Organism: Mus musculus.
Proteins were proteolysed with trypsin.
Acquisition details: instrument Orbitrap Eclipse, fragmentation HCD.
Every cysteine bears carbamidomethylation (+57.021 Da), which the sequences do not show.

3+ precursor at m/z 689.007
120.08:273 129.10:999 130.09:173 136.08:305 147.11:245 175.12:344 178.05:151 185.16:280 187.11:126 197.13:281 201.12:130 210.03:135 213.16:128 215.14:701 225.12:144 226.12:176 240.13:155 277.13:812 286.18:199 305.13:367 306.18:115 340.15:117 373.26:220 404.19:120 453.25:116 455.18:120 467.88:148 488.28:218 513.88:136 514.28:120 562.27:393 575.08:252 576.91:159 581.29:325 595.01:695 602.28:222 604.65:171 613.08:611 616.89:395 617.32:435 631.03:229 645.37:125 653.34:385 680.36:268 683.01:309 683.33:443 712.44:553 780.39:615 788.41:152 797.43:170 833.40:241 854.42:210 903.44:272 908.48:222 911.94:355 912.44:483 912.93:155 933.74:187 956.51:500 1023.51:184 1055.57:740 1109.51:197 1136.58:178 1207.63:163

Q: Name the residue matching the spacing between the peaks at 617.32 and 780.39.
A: The residue mass of tyrosine (Y) is 163.06, which matches the gap of 163.07.

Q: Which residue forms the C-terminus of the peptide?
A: It is arginine (R).

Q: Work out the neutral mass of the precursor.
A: Mass (neutral) 2063.999 Da, computed as (m/z − 1.00728) × 3.

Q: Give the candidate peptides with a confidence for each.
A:
- ELDDQEKALDKYEDVVR (prob. 0.99)

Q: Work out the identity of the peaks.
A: 136.08 [imm Y]; 175.12 [y1]; 215.14 [a2]; 225.12 [b2-H2O]; 340.15 [b3-H2O]; 373.26 [y3]; 455.18 [b4-H2O]; 488.28 [y4]; 617.32 [y5]; 683.01 [prec-H2O 3+]; 683.33 [prec-NH3 3+]; 780.39 [y6]; 788.41 [y13-NH3 2+]; 854.42 [y14 2+]; 903.44 [y15-NH3 2+]; 908.48 [y7]; 911.94 [y15 2+]; 912.44 [y15 2+ isotope]; 1023.51 [y8]; 1136.58 [y9]; 1207.63 [y10]

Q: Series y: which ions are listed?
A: y1, y3, y4, y5, y6, y7, y8, y9, y10, y14 and y15.

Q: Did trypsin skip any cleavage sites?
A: 2, on the C-terminal side of K7 and K11.